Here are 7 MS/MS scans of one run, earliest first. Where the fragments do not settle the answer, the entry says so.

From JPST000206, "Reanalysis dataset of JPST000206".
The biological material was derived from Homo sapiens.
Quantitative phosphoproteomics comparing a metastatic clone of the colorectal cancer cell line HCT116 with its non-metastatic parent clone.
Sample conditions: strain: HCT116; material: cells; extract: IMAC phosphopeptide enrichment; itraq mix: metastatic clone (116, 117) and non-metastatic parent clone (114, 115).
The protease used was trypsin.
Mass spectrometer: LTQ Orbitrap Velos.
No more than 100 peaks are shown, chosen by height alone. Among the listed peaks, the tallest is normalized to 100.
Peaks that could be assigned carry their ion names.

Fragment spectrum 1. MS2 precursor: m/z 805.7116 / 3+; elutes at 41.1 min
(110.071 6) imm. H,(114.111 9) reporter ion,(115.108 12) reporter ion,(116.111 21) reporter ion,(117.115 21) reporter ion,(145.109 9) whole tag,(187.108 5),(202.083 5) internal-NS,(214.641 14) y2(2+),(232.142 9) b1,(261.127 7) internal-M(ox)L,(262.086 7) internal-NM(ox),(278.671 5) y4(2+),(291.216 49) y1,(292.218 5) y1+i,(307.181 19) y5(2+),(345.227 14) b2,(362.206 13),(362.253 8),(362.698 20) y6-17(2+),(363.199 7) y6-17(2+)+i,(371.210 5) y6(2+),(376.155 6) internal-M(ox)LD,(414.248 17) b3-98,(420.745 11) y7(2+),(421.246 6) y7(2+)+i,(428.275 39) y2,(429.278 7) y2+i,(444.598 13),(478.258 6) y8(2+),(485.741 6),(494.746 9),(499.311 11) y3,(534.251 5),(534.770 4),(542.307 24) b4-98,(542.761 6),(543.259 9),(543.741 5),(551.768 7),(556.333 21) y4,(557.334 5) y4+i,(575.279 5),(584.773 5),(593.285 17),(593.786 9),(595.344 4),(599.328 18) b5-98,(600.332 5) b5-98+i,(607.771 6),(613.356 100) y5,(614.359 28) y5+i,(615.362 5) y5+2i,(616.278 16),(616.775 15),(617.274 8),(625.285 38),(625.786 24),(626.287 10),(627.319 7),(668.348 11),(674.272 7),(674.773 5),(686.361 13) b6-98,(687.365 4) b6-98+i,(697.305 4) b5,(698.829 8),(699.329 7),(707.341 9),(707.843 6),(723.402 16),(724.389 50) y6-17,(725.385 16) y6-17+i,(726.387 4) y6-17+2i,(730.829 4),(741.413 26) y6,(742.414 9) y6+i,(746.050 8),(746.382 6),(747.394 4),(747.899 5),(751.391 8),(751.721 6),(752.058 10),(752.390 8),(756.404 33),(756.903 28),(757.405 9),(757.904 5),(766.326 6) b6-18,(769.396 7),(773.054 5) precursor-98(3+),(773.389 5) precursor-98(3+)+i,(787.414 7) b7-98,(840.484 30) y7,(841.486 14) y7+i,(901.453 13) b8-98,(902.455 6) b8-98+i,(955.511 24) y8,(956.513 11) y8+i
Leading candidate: (itraq4)-SLS(ph)QGSTNSNM(ox)LDVQGGAHK(itraq4)
Assignment confidence: high, 99%

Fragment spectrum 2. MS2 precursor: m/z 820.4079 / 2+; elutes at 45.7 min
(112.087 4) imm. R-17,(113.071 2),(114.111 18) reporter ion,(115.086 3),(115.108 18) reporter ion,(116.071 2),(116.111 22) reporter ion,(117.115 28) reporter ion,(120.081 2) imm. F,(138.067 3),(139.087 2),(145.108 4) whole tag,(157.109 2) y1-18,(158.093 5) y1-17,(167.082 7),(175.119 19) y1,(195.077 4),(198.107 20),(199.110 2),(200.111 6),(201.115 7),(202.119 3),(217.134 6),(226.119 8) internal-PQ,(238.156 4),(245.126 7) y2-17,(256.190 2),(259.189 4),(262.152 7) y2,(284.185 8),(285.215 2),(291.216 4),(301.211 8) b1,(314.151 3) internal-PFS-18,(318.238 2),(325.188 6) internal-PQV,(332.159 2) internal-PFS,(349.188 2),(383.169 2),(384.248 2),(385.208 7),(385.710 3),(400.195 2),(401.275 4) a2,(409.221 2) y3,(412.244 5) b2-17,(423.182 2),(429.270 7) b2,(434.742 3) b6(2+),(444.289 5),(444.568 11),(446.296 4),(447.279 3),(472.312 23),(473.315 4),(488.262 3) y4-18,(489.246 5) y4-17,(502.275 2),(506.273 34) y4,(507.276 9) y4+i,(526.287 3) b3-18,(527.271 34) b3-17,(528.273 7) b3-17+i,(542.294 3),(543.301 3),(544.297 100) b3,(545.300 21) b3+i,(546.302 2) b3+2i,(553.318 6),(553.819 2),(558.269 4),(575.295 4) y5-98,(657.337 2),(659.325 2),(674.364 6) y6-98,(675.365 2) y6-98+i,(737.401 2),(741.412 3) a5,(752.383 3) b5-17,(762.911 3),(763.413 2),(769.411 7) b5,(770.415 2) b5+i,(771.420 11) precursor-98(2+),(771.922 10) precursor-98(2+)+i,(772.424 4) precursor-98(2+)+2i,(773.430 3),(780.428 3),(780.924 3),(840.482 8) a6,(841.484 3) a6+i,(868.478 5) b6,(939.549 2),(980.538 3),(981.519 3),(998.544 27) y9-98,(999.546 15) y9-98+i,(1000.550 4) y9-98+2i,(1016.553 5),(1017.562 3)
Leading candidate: (itraq4)-RQDPQVVS(ph)PFSR
Assignment confidence: high, 99%

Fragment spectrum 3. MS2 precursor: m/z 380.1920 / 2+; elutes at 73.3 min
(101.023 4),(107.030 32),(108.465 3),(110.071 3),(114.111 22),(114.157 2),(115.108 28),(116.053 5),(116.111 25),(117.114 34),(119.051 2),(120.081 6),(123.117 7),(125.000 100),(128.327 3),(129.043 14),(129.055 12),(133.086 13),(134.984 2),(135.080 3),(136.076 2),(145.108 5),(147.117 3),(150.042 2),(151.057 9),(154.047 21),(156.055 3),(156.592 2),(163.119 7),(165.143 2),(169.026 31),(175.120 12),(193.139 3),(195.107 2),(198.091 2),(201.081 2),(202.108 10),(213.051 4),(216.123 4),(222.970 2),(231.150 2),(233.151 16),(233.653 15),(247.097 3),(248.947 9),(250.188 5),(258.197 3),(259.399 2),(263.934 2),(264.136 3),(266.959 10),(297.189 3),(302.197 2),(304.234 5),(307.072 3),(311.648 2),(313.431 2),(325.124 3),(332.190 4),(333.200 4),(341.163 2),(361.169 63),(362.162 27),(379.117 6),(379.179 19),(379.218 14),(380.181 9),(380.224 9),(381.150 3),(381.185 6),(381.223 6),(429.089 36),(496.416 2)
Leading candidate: not identified

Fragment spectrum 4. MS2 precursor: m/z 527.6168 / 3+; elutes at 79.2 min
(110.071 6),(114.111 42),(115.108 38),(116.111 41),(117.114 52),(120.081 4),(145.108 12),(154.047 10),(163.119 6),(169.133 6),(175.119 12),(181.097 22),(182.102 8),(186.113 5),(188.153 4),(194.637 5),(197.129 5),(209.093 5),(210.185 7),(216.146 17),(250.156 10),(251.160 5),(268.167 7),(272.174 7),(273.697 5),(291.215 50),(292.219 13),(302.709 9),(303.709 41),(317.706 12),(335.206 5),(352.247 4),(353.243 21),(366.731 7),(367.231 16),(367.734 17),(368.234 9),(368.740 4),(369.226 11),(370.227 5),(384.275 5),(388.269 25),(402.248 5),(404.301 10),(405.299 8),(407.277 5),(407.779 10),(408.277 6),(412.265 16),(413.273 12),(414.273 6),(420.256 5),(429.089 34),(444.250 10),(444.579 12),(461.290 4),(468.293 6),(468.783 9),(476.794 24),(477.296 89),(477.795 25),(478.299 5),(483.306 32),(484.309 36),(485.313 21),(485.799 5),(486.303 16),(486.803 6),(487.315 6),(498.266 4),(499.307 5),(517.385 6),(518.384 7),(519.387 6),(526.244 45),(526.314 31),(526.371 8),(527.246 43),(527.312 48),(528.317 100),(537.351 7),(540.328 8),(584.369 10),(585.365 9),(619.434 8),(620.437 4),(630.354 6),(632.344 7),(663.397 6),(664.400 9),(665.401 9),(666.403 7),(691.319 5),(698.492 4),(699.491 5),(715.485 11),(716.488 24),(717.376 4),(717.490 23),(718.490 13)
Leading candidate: unassigned

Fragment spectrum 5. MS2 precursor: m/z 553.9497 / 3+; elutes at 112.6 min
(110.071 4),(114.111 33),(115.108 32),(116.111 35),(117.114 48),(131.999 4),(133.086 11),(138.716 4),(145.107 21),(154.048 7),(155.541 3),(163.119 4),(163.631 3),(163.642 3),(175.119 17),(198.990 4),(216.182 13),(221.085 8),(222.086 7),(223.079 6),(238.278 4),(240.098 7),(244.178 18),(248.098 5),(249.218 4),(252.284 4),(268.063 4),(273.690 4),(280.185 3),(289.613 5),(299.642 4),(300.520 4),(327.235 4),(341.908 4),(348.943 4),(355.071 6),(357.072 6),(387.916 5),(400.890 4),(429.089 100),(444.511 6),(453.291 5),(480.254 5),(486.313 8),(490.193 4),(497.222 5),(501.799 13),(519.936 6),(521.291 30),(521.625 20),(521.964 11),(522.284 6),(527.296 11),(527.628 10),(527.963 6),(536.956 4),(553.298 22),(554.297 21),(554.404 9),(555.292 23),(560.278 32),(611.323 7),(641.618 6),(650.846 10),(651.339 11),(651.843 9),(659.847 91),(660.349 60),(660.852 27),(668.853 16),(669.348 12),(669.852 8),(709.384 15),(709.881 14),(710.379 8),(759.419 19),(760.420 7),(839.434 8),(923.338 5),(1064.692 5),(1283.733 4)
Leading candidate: unidentified

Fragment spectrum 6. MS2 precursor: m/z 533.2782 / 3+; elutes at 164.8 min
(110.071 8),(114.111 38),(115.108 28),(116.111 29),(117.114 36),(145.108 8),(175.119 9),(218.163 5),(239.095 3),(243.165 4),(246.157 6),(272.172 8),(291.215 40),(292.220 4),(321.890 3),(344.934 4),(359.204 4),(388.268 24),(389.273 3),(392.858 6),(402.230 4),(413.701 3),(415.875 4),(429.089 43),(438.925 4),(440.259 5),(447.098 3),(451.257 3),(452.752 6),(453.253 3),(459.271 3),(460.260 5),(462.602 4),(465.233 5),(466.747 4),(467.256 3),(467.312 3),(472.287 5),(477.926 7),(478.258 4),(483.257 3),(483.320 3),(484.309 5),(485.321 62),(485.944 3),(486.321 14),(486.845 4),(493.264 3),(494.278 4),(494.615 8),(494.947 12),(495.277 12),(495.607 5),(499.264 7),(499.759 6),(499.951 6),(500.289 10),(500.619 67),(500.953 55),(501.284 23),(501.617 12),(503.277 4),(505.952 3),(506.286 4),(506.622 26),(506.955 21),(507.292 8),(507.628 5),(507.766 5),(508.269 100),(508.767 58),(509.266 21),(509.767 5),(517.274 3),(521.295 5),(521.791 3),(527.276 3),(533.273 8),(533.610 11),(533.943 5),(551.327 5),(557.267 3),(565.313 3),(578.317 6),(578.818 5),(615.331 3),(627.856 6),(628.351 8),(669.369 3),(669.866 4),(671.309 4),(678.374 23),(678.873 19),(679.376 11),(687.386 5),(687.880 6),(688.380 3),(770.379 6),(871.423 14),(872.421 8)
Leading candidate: unknown

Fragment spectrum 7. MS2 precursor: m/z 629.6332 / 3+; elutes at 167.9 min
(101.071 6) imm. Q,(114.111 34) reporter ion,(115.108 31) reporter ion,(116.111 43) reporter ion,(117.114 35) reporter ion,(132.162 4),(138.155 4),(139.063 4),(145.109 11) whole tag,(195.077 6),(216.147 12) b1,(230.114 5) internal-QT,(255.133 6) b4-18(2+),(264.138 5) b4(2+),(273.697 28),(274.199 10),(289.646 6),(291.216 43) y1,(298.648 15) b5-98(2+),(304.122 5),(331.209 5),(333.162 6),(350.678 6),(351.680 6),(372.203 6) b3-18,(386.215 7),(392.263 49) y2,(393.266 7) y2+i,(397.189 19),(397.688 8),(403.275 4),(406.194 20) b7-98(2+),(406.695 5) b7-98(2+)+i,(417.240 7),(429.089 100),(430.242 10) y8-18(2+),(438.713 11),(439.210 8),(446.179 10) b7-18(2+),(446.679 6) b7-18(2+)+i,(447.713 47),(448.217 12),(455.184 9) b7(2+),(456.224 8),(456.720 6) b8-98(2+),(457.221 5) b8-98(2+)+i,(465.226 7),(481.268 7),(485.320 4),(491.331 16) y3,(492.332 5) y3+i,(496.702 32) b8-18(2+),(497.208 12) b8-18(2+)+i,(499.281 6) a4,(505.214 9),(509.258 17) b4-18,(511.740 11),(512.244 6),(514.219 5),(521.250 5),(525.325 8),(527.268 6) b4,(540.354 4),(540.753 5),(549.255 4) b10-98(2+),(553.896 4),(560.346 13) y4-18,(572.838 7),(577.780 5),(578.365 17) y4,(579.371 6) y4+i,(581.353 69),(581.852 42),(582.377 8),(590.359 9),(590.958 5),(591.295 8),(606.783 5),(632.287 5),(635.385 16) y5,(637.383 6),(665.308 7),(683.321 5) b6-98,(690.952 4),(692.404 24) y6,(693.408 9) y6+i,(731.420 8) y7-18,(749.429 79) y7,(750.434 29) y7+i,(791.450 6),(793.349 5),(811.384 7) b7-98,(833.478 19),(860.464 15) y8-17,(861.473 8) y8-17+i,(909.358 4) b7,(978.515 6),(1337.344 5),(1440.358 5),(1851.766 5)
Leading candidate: (itraq4)-ASSHS(ph)SQTQGGGSVTK(itraq4)
Assignment confidence: low, 55%
Other contenders: (itraq4)-ASS(ph)HSSQTQGGGSVTK(itraq4) (very low, 25%); (itraq4)-AS(ph)SHSSQTQGGGSVTK(itraq4) (very low, 15%)
Positional isomers that this scan does not fully resolve.